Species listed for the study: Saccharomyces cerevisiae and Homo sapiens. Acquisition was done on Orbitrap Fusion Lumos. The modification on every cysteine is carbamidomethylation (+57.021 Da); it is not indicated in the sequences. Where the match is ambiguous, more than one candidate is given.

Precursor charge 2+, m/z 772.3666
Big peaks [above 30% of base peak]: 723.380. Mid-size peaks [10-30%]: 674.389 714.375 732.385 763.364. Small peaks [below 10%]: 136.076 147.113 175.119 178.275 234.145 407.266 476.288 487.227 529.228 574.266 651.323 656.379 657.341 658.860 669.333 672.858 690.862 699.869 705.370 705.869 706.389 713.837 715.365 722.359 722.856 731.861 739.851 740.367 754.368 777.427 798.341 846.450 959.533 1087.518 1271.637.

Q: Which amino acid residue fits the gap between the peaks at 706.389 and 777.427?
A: The difference is 71.038, which corresponds to alanine (A), residue mass 71.037.

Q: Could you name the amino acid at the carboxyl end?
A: That is arginine (R).

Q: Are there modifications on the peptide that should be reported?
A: Yes, record phosphorylation on S6.

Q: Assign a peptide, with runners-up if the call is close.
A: ESNRLS(+79.97)APSYLAR [almost certain]

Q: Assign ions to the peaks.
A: 136.076 -> Imm-Y | 175.119 -> y1 | 487.227 -> b4 | 658.860 -> y12-H3PO4++ | 669.333 -> b6-H3PO4 | 706.389 -> y6 | 723.380 -> precursor-H3PO4++ | 740.367 -> b7-H3PO4 | 763.364 -> precursor-H2O++ | 777.427 -> y7 | 846.450 -> y8-H3PO4 | 959.533 -> y9-H3PO4 | 1087.518 -> b10-H3PO4 | 1271.637 -> b12-H3PO4